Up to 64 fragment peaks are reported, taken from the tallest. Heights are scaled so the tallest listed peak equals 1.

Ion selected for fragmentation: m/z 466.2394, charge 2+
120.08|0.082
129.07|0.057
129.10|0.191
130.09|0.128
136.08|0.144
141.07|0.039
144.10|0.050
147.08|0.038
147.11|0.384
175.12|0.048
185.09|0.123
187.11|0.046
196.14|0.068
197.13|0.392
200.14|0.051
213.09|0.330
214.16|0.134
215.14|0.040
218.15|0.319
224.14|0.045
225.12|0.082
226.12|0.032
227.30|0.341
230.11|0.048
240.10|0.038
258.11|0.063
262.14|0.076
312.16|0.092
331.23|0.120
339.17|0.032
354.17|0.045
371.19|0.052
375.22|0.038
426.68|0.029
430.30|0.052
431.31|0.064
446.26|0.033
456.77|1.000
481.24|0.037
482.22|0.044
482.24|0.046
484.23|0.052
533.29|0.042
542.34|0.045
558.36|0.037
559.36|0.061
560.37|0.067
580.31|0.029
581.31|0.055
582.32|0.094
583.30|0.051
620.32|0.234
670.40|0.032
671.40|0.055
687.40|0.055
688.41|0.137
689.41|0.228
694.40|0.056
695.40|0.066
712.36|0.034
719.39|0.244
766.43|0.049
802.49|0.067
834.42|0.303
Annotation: y1+ = 147.11, y2+ = 262.14, y3+ = 375.22, y4+ = 446.26, y5+ = 533.29, y6+ = 620.32, y7+ = 719.39, y8+ = 834.42, b2+ = 213.09, b3+ = 312.16, y1-H2O+ = 129.10, y1-NH3+ = 130.09, a2+ = 185.09
Candidate sequences:
  PDVSSALDK [99%]
PTMs: none; Elemental formula: C39H66N10O16; Calculated mass: 930.4658 Da; Explained intensity: 31%; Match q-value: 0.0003; Source protein: Apolipoprotein C-I (APOC1, P02654); Species: Homo sapiens; Observed mass: 930.464 Da; Termini: one end was not made by the enzyme; Residues the ladder does not order: none

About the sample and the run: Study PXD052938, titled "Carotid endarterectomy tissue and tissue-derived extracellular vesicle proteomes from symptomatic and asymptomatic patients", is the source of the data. The analysed material came from Homo sapiens. The enzyme used for digestion was trypsin. Run on Orbitrap Exploris 480, fragmented with HCD.